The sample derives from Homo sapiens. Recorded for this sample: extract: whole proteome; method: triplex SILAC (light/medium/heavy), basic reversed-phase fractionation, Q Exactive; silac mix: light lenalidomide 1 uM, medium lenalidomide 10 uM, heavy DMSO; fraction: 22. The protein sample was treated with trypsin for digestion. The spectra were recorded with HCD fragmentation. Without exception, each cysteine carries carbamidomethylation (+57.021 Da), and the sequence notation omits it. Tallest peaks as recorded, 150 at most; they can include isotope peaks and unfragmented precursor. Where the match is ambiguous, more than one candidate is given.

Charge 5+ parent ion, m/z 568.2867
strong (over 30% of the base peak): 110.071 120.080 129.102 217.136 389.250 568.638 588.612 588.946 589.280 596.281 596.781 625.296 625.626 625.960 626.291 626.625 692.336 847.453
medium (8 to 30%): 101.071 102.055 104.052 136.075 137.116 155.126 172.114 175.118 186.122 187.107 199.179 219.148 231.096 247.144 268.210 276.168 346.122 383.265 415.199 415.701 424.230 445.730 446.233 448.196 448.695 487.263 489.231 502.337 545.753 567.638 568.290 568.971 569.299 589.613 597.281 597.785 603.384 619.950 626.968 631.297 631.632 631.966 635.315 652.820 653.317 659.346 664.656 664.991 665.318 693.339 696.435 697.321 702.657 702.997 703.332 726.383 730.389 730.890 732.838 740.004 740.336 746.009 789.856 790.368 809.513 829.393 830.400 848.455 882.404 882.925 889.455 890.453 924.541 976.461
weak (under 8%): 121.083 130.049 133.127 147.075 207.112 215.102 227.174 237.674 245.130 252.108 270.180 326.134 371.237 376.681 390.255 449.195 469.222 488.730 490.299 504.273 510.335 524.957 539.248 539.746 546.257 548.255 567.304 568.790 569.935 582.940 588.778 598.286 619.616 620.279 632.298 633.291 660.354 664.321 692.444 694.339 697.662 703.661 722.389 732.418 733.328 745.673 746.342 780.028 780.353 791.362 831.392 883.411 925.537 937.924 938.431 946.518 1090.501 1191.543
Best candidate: FKLITEDVQGKNCLTNFHGMDLTR
How sure: secure
Precursor mass error: -1.0 ppm
Bond coverage: 19 of 23
Measured neutral mass: 2836.397 Da
Order not fixed by the main ion series: F1-K2, G10-K11, D21-T23
Ions assigned: 101.071: imm. Q; 102.055: imm. E; 104.052: imm. M; 110.071: imm. H; 120.080: imm. F; 121.083: imm. F+i; 175.118: y1; 186.122: b3-H2O²⁺; 187.107: internal DV-CO; 199.179: internal LI-CO; 215.102: internal DV; 227.174: internal LI; 231.096: internal TE; 276.168: b2; 346.122: internal TED; 371.237: b3-H2O; 389.250: b3; 390.255: b3+i; 415.199: y7²⁺; 415.701: y7²⁺+i; 424.230: b7²⁺; 488.730: y8²⁺; 489.231: y8²⁺+i; 502.337: b4; 504.273: y4; 545.753: y9²⁺; 546.257: y9²⁺+i; 588.612: y15³⁺; 588.946: y15³⁺+i; 589.280: y15³⁺+2i; 589.613: y15³⁺+3i; 596.281: y10²⁺; 596.781: y10²⁺+i; 597.281: y10²⁺+2i; 597.785: y10²⁺+3i; 603.384: b5; 631.297: y16³⁺; 631.632: y16³⁺+i; 631.966: y16³⁺+2i; 632.298: y16³⁺+3i; 635.315: y5; 652.820: y11²⁺; 653.317: y11²⁺+i; 664.321: y17³⁺; 692.336: y6; 693.339: y6+i; 694.339: y6+2i; 702.657: y18³⁺; 702.997: y18³⁺+i; 703.332: y18³⁺+2i; 703.661: y18³⁺+3i; 732.418: b6; 732.838: y12²⁺; 745.673: y19³⁺; 746.009: y19³⁺+i; 746.342: y19³⁺+2i; 789.856: y13²⁺; 829.393: y7; 830.400: y7+i; 847.453: b7; 848.455: b7+i; 882.404: y15²⁺; 937.924: y16-NH3²⁺; 938.431: y16-NH3²⁺+i; 946.518: b8; 976.461: y8; 1090.501: y9; 1191.543: y10